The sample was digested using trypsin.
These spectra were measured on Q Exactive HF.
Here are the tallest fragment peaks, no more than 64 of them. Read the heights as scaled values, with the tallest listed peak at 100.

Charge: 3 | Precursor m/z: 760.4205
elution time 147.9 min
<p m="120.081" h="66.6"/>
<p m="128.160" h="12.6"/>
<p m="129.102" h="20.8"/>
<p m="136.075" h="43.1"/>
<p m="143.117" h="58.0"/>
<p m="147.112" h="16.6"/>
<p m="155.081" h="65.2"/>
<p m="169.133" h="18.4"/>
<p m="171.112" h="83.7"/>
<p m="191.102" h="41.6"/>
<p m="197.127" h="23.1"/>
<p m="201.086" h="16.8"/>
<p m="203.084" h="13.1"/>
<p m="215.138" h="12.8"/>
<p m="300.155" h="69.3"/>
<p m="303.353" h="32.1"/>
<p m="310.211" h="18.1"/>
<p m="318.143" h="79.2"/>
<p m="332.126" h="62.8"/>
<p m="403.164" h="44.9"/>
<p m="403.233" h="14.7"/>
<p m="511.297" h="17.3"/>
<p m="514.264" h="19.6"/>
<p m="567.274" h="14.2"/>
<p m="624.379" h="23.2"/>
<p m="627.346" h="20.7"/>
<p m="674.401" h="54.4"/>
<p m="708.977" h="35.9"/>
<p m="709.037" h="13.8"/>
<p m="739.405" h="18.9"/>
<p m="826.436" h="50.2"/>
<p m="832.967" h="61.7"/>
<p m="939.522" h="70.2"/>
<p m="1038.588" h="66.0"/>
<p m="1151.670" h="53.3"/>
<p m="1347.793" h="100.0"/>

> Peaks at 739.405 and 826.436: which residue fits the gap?
With a residue mass of 87.032, serine (S) matches the gap of 87.031.

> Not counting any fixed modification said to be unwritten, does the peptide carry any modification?
Modifications to report: none.

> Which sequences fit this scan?
VAEMALPGYPVLVLSDIHNLK (0.99)

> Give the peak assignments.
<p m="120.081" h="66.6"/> [unassigned]
<p m="128.160" h="12.6"/> [unassigned]
<p m="129.102" h="20.8"/> [y1-H2O]
<p m="136.075" h="43.1"/> [immonium Y]
<p m="143.117" h="58.0"/> [a2]
<p m="147.112" h="16.6"/> [y1]
<p m="155.081" h="65.2"/> [int. PG]
<p m="169.133" h="18.4"/> [int. PV-CO]
<p m="171.112" h="83.7"/> [b2]
<p m="191.102" h="41.6"/> [unassigned]
<p m="197.127" h="23.1"/> [int. PV]
<p m="201.086" h="16.8"/> [int. AE]
<p m="203.084" h="13.1"/> [int. MA]
<p m="215.138" h="12.8"/> [unassigned]
<p m="300.155" h="69.3"/> [b3]
<p m="303.353" h="32.1"/> [unassigned]
<p m="310.211" h="18.1"/> [int. PVL]
<p m="318.143" h="79.2"/> [int. PGY]
<p m="332.126" h="62.8"/> [int. AEM]
<p m="403.164" h="44.9"/> [int. AEMA]
<p m="403.233" h="14.7"/> [unassigned]
<p m="511.297" h="17.3"/> [y4]
<p m="514.264" h="19.6"/> [int. PGYPV]
<p m="567.274" h="14.2"/> [unassigned]
<p m="624.379" h="23.2"/> [y5]
<p m="627.346" h="20.7"/> [int. PGYPVL]
<p m="674.401" h="54.4"/> [y12 2+]
<p m="708.977" h="35.9"/> [unassigned]
<p m="709.037" h="13.8"/> [unassigned]
<p m="739.405" h="18.9"/> [y6]
<p m="826.436" h="50.2"/> [y7]
<p m="832.967" h="61.7"/> [y15 2+]
<p m="939.522" h="70.2"/> [y8]
<p m="1038.588" h="66.0"/> [y9]
<p m="1151.670" h="53.3"/> [y10]
<p m="1347.793" h="100.0"/> [y12]

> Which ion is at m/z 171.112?
The ion b2 gives the peak at m/z 171.112; it corresponds to the first 2 residues (VA), charge 1+.

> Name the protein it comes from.
Secretion protein HlyD (NAMH_1439, B9L643, Nautilia profundicola), residues 183 to 203.